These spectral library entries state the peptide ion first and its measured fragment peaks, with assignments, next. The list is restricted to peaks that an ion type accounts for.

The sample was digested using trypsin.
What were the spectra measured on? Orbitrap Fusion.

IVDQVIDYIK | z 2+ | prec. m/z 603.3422
129.102 10 y1-H2O
130.086 4 y1-NH3
136.075 7 Imm-Y
147.112 12 y1
185.164 90 a2
213.159 35 b2
244.092 10 internal DQ
260.197 4 y2
279.098 3 internal DY
328.186 9 b3
343.161 11 internal VDQ
392.183 4 internal IDY
423.260 13 y3
439.221 3 b4-NH3
442.227 2 internal VDQV
456.245 9 b4
491.249 2 internal VIDY
538.287 17 y4
555.313 3 b5
651.370 26 y5
750.438 22 y6
861.473 8 y7-NH3
878.496 12 y7
976.499 4 y8-NH3
993.521 100 y8
1092.588 17 y9
Estimated probability: 99%

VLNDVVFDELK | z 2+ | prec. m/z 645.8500
120.080 4 Imm-F
129.102 7 y1-H2O
130.086 3 y1-NH3
147.112 7 y1
185.164 96 a2
202.082 3 internal ND-CO
213.159 42 b2
215.103 2 internal DV
228.134 7 internal LN
230.076 11 internal ND
260.196 9 y2
314.170 3 internal DVV
327.202 6 b3
329.145 17 internal NDV
343.161 10 internal LND
371.229 3 y3-H2O
389.239 7 y3
392.145 5 internal FDE
414.236 2 a4
425.204 5 b4-NH3
428.213 12 internal NDVV
442.229 18 b4
491.214 4 internal VFDE
504.266 14 y4
513.302 6 a5
524.272 3 b5-NH3
541.298 8 b5
596.315 3 y10^2
651.334 39 y5
750.401 74 y6
849.468 29 y7
964.494 32 y8
1061.508 8 y9-NH3
1078.536 100 y9
1174.591 3 y10-NH3
1175.597 3 y10-NH3+i
1191.619 9 y10
Estimated probability: 99%

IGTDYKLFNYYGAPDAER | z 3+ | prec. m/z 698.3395
171.112 7 b2
175.118 9 y1
221.092 5 internal YG
294.142 21 y5^2
369.175 3 b4-H2O
375.198 22 y3
387.186 2 b4
490.225 6 y4
518.264 3 b9-NH3^2
532.244 2 b5-H2O
570.253 4 y5-NH3
587.278 63 y5
599.797 4 b10-NH3^2
658.317 13 y6
678.344 5 b6
715.336 100 y7
791.432 2 b7
878.398 37 y8
938.499 3 b8
1041.466 9 y9
1042.464 10 y9+i
1052.535 10 b9
1053.537 11 b9+i
1155.512 5 y10
1198.585 4 b10-NH3
1215.605 8 b10
1302.562 5 y11
1303.568 8 y11+i
1415.658 4 y12
Estimated probability: 99%

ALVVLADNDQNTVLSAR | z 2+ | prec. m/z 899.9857
157.133 11 a2
171.149 5 internal VV-CO
175.119 11 y1
185.128 24 b2
185.164 5 internal LV-CO
199.144 5 internal VV
213.160 7 internal LV
246.156 6 y2
284.197 84 b3
333.188 31 y3
355.271 17 a4
383.266 52 b4
446.273 29 y4
496.349 16 b5
545.341 9 y5
567.387 6 b6
646.390 9 y6
652.317 9 y12^2
708.858 6 y13^2
760.430 13 y7
888.492 18 y8
1003.519 17 y9
1117.556 26 y10
1215.564 7 y11-NH3
1232.585 81 y11
1303.622 100 y12
1416.706 38 y13
1515.785 11 y14
Estimated probability: 99%